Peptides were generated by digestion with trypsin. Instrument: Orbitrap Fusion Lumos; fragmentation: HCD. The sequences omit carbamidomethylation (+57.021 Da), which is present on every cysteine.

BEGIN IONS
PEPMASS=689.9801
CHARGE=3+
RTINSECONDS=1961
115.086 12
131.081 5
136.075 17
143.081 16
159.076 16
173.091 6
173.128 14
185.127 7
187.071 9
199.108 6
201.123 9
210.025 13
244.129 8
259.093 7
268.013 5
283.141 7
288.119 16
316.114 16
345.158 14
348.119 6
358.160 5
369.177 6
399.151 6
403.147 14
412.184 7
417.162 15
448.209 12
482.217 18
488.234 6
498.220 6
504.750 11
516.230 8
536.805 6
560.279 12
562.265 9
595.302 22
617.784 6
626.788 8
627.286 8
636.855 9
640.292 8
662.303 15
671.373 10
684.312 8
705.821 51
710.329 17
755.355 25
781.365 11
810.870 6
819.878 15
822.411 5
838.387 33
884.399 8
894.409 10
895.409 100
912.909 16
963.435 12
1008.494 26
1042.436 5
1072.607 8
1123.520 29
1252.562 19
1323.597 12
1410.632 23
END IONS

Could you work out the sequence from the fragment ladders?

The precursor ion at m/z 689.9801 carries charge 3+, so its neutral mass is 2066.918 Da.

Here is the y series, read from the C-terminus and starting from water plus a proton (19.018):
y1 185.127: +166.109 = R(+10.01)
y2 345.158: +160.031 = C(+57.02)
y3 482.217: +137.059 = H
y4 595.302: +113.085 = L/I
y5 710.329: +115.027 = D
y6 781.365: +71.036 = A
y7 838.387: +57.022 = G
y8 895.409: +57.022 = G
y9 1008.494: +113.085 = L/I
y10 1123.520: +115.026 = D
y11 1252.562: +129.042 = E
y12 1323.597: +71.035 = A
y13 1410.632: +87.035 = S
Gap between the last y ion and the whole peptide (MH+): 657.29 = an unread stretch

b series, N-terminal residue first, counted from a proton (1.007):
b2 143.081: +142.074 = possibly A + A
b3 244.129: +101.048 = T

From b 244.129, y 1410.632 and the neutral mass: 414.17 = an unread stretch

What the steps support is (142.074 Da)T(414.17 Da)SAEDLGGADLHCR(+10); they leave the rest open. Mass does not tell L from I, so L stands for either.

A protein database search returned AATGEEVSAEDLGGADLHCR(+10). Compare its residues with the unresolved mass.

The gap of 142.074 is AA, calculated 142.074.
The gap of 414.17 is GEEV, calculated 414.175.
Calculated mass 2066.920 Da; observed 2066.918 Da.

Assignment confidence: 99%
Peak assignments: {"a2": 115.086, "internal-TG-CO": 131.081, "b2": 143.081, "internal-TG": 159.076, "internal-AT": 173.091, "y1": 185.127, "internal-GE": 187.071, "b3": 244.129, "internal-EE": 259.093, "b4-H2O": 283.141, "internal-TGE": 288.119, "internal-GEE": 316.114, "y2": 345.158, "internal-EEV": 358.160, "internal-SAED": 403.147, "b5-H2O": 412.184, "internal-TGEE": 417.162, "y8^2+": 448.209, "y3": 482.217, "y9^2+": 504.750, "y10^2+": 562.265, "y4": 595.302, "y11-H2O^2+": 617.784, "y11^2+": 626.788, "y11^2+ isotope": 627.286, "b7-H2O": 640.292, "y12^2+": 662.303, "p-NH3^3+": 684.312, "y13^2+": 705.821, "y5": 710.329, "y14^2+": 755.355, "y6": 781.365, "y15-H2O^2+": 810.870, "y15^2+": 819.878, "y7": 838.387, "y16^2+": 884.399, "y8": 895.409, "y17^2+": 912.909, "y18^2+": 963.435, "y9": 1008.494, "b11-H2O": 1042.436, "y10": 1123.520, "y11": 1252.562, "y12": 1323.597, "y13": 1410.632}